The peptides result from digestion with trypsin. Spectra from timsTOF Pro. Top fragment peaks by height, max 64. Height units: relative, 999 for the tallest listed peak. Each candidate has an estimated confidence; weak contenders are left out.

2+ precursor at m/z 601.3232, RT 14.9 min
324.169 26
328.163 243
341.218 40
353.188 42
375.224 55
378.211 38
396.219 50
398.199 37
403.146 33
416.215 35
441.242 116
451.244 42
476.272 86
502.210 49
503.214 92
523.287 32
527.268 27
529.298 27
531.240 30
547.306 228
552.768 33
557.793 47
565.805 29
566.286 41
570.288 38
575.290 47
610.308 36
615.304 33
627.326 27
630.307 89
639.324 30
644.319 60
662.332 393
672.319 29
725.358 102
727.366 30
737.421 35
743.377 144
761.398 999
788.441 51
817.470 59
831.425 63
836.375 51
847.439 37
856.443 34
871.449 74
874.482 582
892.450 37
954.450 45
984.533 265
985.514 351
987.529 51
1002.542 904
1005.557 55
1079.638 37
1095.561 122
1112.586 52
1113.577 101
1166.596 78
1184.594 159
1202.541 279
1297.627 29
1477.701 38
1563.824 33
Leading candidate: AQQIVDATDKL
Estimated confidence: high, 99%
Chemical formula: C51H88N14O19
Theoretical neutral mass: 1200.6350 Da
Precursor mass error: -2.6 ppm
Bonds covered: 8 of 10
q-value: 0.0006
Observed mass: 1200.632 Da
Ion assignments:
- b(3), 328.163
- internal QIV, 341.218
- y(3), 375.224
- internal DATD, 403.146
- internal ATDK, 416.215
- b(4), 441.242
- y(4), 476.272
- b(5)-NH3, 523.287
- b(10)-NH3++, 527.268
- y(5)-H2O, 529.298
- y(5), 547.306
- y(10)++, 565.805
- y(6)-H2O, 644.319
- y(6), 662.332
- y(7), 761.398
- y(8), 874.482
- y(9)-H2O, 984.533
- y(9)-NH3, 985.514
- y(9), 1002.542
- y(10)-H2O, 1112.586
- y(10)-NH3, 1113.577